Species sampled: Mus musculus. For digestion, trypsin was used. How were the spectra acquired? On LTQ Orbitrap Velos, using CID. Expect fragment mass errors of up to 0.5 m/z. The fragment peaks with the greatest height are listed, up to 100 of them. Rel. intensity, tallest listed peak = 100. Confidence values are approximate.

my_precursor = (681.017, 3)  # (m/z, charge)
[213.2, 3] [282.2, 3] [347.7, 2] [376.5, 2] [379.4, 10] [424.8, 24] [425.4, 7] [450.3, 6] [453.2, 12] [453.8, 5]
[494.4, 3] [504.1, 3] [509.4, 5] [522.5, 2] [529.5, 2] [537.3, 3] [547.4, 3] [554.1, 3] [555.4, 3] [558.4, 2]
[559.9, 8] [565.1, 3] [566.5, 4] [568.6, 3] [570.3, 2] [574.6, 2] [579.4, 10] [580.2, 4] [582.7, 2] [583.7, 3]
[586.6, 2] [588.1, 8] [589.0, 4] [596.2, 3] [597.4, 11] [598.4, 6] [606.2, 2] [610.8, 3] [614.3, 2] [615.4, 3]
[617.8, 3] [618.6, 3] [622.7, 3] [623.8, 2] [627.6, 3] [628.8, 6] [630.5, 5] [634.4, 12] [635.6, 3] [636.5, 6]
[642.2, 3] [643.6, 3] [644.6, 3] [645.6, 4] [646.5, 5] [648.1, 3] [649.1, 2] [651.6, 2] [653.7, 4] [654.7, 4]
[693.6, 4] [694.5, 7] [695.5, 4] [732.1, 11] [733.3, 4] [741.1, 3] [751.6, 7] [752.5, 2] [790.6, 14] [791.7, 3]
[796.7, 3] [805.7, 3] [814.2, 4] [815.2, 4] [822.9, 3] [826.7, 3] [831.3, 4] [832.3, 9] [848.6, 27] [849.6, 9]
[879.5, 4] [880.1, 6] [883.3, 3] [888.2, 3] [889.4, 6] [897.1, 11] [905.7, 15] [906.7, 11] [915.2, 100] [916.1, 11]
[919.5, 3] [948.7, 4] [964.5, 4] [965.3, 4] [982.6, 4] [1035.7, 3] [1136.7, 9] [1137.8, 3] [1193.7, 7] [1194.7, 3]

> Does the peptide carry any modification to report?
Yes. Mods: a heavy SILAC label on R5, oxidation on M16 and a heavy SILAC label on R20.

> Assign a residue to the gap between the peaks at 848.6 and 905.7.
The residue mass of glycine (G) is 57.0, which matches the gap of 57.1.

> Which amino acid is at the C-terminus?
Arginine (R).

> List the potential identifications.
IVAER[Label:13C(6)15N(4)]PGTNSTGPGPM[Oxidation]APPR[Label:13C(6)15N(4)]
How sure: very strong
Alternatives: none

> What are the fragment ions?
282.2 -> y2, 379.4 -> y3, 424.8 -> y8^2, 450.3 -> y4, 579.4 -> b5 or y5-H2O, 597.4 -> y5, 694.5 -> y6, 695.5 -> y6 13C, 732.1 -> y15^2, 751.6 -> y7, 752.5 -> y7 13C, 832.3 -> b17^2, 848.6 -> y8, 849.6 -> y8 13C, 905.7 -> y9, 906.7 -> y9 13C, 915.2 -> y18^2, 948.7 -> b9, 1035.7 -> b10, 1136.7 -> b11, 1137.8 -> b11 13C, 1193.7 -> b12, 1194.7 -> b12 13C